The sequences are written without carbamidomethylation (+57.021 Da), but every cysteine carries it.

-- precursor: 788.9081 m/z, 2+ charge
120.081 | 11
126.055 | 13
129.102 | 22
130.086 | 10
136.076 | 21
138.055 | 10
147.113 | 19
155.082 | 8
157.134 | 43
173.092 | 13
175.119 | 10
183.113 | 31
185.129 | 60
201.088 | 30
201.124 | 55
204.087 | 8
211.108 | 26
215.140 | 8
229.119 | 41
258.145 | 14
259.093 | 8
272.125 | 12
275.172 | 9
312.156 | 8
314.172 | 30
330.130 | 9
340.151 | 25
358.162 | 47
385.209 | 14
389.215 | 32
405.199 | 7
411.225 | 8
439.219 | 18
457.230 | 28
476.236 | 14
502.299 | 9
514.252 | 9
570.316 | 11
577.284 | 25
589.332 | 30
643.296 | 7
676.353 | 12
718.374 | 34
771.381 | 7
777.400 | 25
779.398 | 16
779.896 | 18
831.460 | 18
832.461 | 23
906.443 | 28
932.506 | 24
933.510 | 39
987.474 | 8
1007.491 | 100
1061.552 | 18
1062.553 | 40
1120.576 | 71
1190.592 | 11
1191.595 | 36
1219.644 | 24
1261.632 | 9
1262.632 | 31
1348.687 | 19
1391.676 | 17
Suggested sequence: EVEVITETVTAEEK
How sure: confident
PTMs: none
Theoretical neutral mass: 1575.7879 Da
Mass error: +8.7 ppm
Share of listed intensity explained: 51%
Bonds covered: 11 of 13
Order not fixed by the main ion series: E1-V2
Annotation: 129.102 (y1-H2O) | 130.086 (y1-NH3) | 147.113 (y1) | 155.082 (int. TA-H2O) | 173.092 (int. TA) | 201.088 (int. AE) | 201.124 (a2) | 211.108 (b2-H2O) | 215.140 (int. IT) | 229.119 (b2) | 258.145 (y2-H2O) | 259.093 (int. EE) | 330.130 (int. AEE) | 340.151 (b3-H2O) | 358.162 (b3) | 405.199 (y3) | 439.219 (b4-H2O) | 457.230 (b4) | 476.236 (y4) | 570.316 (b5) | 577.284 (y5) | 676.353 (y6) | 777.400 (y7) | 779.896 (p-H2O²⁺) | 906.443 (y8) | 1007.491 (y9) | 1120.576 (y10) | 1219.644 (y11) | 1348.687 (y12)
Likely interfering peptide: LAEAEETIESLNQK (2+), giving 185.129 (b2) | 275.172 (y2) | 314.172 (b3) | 385.209 (b4) | 389.215 (y3) | 502.299 (y4) | 514.252 (b5) | 589.332 (y5) | 643.296 (b6) | 718.374 (y6) | 831.460 (y7) | 932.506 (y8) | 1061.552 (y9) | 1190.592 (y10) | 1261.632 (y11)

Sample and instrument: Material from Bombyx mori was analysed. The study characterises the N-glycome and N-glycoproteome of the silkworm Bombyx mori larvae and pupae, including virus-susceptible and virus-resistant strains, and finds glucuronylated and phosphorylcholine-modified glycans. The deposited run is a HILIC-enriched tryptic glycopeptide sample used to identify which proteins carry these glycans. The enzyme used for digestion was trypsin. How were the spectra acquired? On Q Exactive HF, using HCD.